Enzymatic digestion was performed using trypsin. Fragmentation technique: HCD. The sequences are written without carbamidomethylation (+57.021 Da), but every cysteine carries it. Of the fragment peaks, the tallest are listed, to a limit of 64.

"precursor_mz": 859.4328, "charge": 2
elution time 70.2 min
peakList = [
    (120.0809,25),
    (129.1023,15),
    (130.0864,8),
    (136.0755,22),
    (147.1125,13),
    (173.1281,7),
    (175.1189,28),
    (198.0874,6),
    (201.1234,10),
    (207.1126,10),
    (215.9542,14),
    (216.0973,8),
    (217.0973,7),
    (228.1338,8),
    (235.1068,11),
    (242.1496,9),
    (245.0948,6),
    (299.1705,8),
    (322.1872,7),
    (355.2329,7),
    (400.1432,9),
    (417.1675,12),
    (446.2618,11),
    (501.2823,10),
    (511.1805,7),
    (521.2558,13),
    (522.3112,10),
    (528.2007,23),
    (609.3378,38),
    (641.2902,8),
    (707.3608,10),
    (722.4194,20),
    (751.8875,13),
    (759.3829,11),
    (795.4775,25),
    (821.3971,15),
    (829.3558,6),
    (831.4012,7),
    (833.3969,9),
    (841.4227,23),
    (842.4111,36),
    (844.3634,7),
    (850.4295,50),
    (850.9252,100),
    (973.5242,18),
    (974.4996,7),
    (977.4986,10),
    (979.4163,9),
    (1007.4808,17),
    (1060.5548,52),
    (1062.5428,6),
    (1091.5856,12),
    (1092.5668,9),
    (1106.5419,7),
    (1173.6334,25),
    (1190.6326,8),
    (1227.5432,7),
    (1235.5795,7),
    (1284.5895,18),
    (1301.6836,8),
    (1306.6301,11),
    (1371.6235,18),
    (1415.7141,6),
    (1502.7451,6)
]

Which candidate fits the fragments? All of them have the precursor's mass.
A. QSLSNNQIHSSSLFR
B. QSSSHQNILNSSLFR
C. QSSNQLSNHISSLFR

Choose C, QSSNQLSNHISSLFR. The number of matched b and y ions is 7 for A, 8 for B and 14 for C.

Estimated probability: 0.99
Assignments:
immonium F 120.0809
internal-LS-CO 173.1281
y1+ 175.1189
b2-H2O+ 198.0874
internal-LS 201.1234
b2+ 216.0973
internal-QL 242.1496
y2+ 322.1872
b4-NH3+ 400.1432
b4+ 417.1675
y4+ 522.3112
b5-NH3+ 528.2007
y5+ 609.3378
b6-NH3+ 641.2902
y6+ 722.4194
y13++ 751.8875
prec-H2O++ 850.4295
prec-NH3++ 850.9252
y8+ 973.5242
b9-NH3+ 979.4163
y9+ 1060.5548
y10+ 1173.6334
y11+ 1301.6836
y12+ 1415.7141
y13+ 1502.7451